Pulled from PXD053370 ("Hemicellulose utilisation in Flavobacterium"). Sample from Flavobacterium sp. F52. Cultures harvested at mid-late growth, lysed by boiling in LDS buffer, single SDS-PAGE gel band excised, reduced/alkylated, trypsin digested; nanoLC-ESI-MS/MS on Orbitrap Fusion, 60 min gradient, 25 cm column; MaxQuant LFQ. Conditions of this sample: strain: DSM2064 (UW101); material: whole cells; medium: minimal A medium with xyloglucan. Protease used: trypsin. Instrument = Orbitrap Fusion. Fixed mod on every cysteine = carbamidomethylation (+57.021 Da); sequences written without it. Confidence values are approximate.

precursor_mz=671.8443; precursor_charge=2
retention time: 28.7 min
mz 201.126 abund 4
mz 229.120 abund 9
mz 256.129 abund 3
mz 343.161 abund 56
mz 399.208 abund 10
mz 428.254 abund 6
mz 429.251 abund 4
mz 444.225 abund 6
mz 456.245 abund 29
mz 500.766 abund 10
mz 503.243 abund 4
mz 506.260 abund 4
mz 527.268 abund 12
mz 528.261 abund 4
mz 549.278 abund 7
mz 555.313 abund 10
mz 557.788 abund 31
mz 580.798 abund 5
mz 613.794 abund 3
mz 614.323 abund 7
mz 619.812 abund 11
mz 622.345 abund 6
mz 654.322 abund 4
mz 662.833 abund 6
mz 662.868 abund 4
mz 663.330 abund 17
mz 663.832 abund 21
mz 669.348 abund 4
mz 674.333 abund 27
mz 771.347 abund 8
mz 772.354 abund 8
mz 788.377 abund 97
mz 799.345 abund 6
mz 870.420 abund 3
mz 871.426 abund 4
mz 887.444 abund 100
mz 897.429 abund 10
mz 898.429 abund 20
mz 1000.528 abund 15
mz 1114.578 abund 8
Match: DLNIVNFQHSR
How sure: firm
Runners-up: none in contention
Molecular formula: C58H91N19O18
Measured neutral mass: 1341.674 Da
Order not shown by the fragments: H9-R11
Labelled peaks:
201.126 → a2
229.120 → b2
343.161 → b3
399.208 → y3
444.225 → y7^2
456.245 → b4
500.766 → y8^2
527.268 → y4
549.278 → y9-NH3^2
555.313 → b5
557.788 → y9^2
614.323 → y10^2
662.833 → precursor-H2O^2
663.330 → precursor-NH3^2
663.832 → precursor-NH3^2 isotope
669.348 → b6
674.333 → y5
771.347 → y6-NH3
788.377 → y6
870.420 → y7-NH3
871.426 → y7-NH3 isotope
887.444 → y7
1000.528 → y8
1114.578 → y9